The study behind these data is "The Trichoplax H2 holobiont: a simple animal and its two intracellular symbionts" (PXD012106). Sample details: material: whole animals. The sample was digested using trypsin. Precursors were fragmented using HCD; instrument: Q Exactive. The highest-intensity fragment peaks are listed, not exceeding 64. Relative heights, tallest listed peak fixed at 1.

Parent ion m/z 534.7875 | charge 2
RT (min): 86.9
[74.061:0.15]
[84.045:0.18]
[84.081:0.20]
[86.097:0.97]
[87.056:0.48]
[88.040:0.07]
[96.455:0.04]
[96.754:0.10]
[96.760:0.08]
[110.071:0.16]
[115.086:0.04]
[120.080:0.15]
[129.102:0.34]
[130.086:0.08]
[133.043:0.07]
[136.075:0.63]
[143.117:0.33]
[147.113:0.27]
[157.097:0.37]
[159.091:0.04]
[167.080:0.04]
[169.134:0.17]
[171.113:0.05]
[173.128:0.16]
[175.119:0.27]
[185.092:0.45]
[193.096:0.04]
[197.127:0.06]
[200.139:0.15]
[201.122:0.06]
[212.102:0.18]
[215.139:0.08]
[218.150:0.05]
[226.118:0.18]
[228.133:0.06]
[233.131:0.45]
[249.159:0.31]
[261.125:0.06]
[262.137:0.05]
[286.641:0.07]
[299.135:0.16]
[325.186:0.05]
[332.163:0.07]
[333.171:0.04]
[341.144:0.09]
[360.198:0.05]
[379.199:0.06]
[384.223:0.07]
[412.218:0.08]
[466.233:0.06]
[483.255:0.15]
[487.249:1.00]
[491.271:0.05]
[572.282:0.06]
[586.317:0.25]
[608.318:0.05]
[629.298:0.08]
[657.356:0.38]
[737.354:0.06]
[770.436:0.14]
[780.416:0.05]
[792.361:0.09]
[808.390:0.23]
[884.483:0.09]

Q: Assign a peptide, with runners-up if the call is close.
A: {"SPNLAVPQDK": "very strong"}

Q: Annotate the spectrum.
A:
84.045,immonium Q-NH3
84.081,immonium K-NH3
86.097,immonium L/I
87.056,immonium N
88.040,immonium D
129.102,y1-H2O
130.086,y1-NH3
143.117,int(AV-CO)
147.113,y1
157.097,a2
167.080,b2-H2O
169.134,int(VP-CO)
171.113,int(AV)
185.092,b2
197.127,int(VP)
200.139,int(NL-CO)
212.102,int(PN)
226.118,int(PQ)
228.133,int(NL)
262.137,y2
299.135,b3
325.186,int(PNL)
341.144,int(PQD)
384.223,a4
412.218,b4
466.233,b5-NH3
483.255,b5
487.249,y4
491.271,y9++
586.317,y5
657.356,y6
770.436,y7
884.483,y8